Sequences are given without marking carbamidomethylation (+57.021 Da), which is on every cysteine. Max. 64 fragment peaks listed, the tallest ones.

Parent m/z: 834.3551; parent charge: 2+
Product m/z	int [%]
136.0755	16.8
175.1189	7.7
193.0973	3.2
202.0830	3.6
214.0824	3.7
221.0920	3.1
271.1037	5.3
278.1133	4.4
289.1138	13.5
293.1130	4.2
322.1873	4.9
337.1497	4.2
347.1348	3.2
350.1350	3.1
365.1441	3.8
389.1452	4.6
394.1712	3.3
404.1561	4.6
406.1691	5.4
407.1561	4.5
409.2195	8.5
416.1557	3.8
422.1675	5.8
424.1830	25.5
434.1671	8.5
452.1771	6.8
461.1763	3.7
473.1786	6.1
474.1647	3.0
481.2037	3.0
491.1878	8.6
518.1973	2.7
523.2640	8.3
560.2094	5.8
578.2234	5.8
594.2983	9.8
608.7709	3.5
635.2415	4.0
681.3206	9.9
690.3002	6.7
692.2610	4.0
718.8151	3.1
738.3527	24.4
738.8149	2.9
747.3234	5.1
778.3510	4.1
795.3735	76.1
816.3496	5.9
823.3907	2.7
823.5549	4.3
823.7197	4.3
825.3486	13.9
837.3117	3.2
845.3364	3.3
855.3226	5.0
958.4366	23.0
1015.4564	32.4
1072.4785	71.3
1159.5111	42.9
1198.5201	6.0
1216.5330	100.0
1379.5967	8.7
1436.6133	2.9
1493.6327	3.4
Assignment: SSGGYGSGGYGGSANSFR (very strong)
PTMs: none | Chemical formula: C69H98N22O27 | Explained intensity: 85% | Bond coverage: 15 of 17 | Source protein: ATP-dependent RNA helicase A (DHX9, Q08211) | Position in protein: 1190-1207 | Taxon: Homo sapiens | Specificity: one end was not made by the enzyme | Order not shown by the fragments: G12-S13
Annotated peaks: immonium Y at 136.0755, y1 at 175.1189, int. GY-CO at 193.0973, int. NS at 202.0830, b3-H2O at 214.0824, int. GY at 221.0920, b4-H2O at 271.1037, int. GGY at 278.1133, b4 at 289.1138, y2 at 322.1873, int. SGGY at 365.1441, y3 at 409.2195, a5 at 424.1830, b5-H2O at 434.1671, b5 at 452.1771, b6-H2O at 491.1878, y4 at 523.2640, b7-H2O at 578.2234, y5 at 594.2983, y13++ at 608.7709, b8-H2O at 635.2415, y14++ at 690.3002, b9-H2O at 692.2610, y15++ at 718.8151, y7 at 738.3527, y16-NH3++ at 738.8149, y16++ at 747.3234, y8-NH3 at 778.3510, y8 at 795.3735, parent-H2O++ at 825.3486, b10-H2O at 855.3226, y9 at 958.4366, y10 at 1015.4564, y11 at 1072.4785, y12 at 1159.5111, y13-H2O at 1198.5201, y13 at 1216.5330, y14 at 1379.5967, y15 at 1436.6133, y16 at 1493.6327

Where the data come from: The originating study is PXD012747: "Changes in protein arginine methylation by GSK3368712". Sample: Homo sapiens. Digestion of the proteins employed trypsin. Fragmentation was carried out by HCD.